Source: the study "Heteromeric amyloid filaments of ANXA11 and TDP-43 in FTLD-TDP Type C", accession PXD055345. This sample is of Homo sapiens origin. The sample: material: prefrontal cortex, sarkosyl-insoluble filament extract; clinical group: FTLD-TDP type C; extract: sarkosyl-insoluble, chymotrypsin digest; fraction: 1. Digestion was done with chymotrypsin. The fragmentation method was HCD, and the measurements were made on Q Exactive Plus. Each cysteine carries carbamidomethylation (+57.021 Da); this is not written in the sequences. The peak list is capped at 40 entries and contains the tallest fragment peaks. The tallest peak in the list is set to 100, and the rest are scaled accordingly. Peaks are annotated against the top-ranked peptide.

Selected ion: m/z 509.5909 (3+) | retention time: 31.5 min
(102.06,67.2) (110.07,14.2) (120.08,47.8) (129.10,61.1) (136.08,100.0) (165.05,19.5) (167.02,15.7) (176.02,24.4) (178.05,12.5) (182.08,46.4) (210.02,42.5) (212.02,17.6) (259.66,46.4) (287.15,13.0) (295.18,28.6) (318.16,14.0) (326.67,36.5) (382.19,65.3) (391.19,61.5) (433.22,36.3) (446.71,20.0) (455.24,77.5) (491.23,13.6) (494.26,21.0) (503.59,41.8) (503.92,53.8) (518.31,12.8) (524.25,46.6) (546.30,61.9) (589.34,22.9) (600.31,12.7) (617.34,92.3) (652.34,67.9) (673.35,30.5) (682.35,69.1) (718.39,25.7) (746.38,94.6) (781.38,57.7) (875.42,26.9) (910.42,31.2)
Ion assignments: 136.08 is immonium Y, 746.38 is b6, 617.34 is b5, 652.34 is y5, 102.06 is immonium E, 382.19 is y6-H2O++, 546.30 is b4, 391.19 is y6++, 781.38 is y6, 503.92 is prec-NH3+++, 120.08 is immonium F, 524.25 is y4, 182.08 is y1, 503.59 is prec-H2O+++, 326.67 is y5++, 433.22 is b3, 910.42 is y7, 673.35 is b11++, 875.42 is b7, 718.39 is a6, 589.34 is a5, 446.71 is y7-H2O++, 318.16 is y5-NH3++, 491.23 is y8++, 287.15 is b2-NH3, 518.31 is a4, 600.31 is b5-NH3
Candidate sequences:
1. FRELAEEKREGY, probability 99%
Modifications: none
Share of listed intensity explained: 73%
Bonds covered: 7 of 11
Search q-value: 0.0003
Protein's organism: Homo sapiens
Residues the ladder does not order: F1-E3, R9-G11